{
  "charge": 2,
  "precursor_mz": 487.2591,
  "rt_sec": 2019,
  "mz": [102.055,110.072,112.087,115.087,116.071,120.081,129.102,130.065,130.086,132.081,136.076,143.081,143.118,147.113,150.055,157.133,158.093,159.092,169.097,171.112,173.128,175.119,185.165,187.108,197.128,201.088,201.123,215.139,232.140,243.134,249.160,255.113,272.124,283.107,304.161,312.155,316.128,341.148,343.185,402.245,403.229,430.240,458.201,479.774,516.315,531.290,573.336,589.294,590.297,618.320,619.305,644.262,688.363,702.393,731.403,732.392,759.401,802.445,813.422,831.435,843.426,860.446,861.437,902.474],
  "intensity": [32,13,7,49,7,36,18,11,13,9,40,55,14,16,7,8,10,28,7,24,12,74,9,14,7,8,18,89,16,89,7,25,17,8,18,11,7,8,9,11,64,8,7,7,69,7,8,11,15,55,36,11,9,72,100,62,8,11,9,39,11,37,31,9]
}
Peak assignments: y1 at 175.119, y2 at 304.161, y3 at 403.229, y4 at 516.315, y5 at 702.393, y6 at 831.435, y7 at 902.474, b2 at 143.081, b3 at 272.124, b4 at 458.201, y1-NH3 at 158.093, y5-NH3^2+ at 343.185, y6-H2O at 813.422, a2 at 115.087, E immonium at 102.055, R-NH3 immonium at 112.087, W immonium at 159.092
Assignment: AAEWIVER
Conf.: near certain, 99%
Calculated mass: 972.5029 Da; Mass error: +0.8 ppm; Explained intensity: 36%; Bond coverage: 7 of 7; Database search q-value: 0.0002; From protein: Conserved protein (Rv1770, O06803); Precursor neutral mass: 972.504 Da

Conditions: Organisms in this study: Homo sapiens and Mycobacterium tuberculosis H37Rv. Sample conditions: material: exhaled breath condensate; extract: total protein, trypsin digest. enzyme=trypsin. What were the spectra measured on? Q Exactive HF-X.